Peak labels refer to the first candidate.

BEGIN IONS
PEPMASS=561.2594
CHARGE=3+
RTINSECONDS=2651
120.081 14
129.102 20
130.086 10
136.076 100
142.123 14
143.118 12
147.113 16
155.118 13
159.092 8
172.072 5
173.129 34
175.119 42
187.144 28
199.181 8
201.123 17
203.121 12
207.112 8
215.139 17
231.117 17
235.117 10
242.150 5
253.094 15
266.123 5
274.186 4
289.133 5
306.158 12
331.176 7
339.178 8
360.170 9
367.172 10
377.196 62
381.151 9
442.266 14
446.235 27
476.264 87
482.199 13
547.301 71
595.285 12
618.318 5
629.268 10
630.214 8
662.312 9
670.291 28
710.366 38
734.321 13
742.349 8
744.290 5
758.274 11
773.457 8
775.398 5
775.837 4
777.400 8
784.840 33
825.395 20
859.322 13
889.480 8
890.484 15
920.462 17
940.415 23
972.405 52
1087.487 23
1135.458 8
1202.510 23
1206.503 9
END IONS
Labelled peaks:
y1 +R	175.12
y2 +M	306.16
y3 +A	377.20
y4 +V	476.26
y5 +A	547.30
y6 +Y	710.37
y7 +D	825.40
y8 +N[+0.9840]	940.42
y9 +F	1087.49
y10 +D	1202.51
y11²⁺ +H	670.29
y13²⁺ +GA	734.32
y14²⁺ +T	784.84
b2 +IT	215.14
b6	595.29
b7 +F	742.35
b9 +N[+0.9840]D	972.41
b10 +Y	1135.46
b11 +A	1206.50
y2-NH3	289.13
y3-NH3	360.17
y14-H2O²⁺	775.84
a2	187.14
internal AVA	242.15
internal HD	253.09
internal GAH	266.12
internal TGAH	367.17
internal GAHD	381.15
imm F	120.08
imm Y	136.08
Candidates:
1. ITGAHDFN[+0.9840]DYAVAMR (near certain, 99%)
Error: -0.1 ppm; Intensity explained: 66%; Backbone bonds with an ion: 13 of 14; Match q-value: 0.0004; From protein: Valine--tRNA ligase (valS, A1B4H8); Protein positions: 309-323; Measured neutral mass: 1680.756 Da

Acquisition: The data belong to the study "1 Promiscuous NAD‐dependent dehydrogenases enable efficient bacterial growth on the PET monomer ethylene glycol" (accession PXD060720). The sample comes from Paracoccus denitrificans SD1. Conditions of this sample: material: cells. The digest was prepared with trypsin. Measured on Orbitrap Exploris 480 (HCD).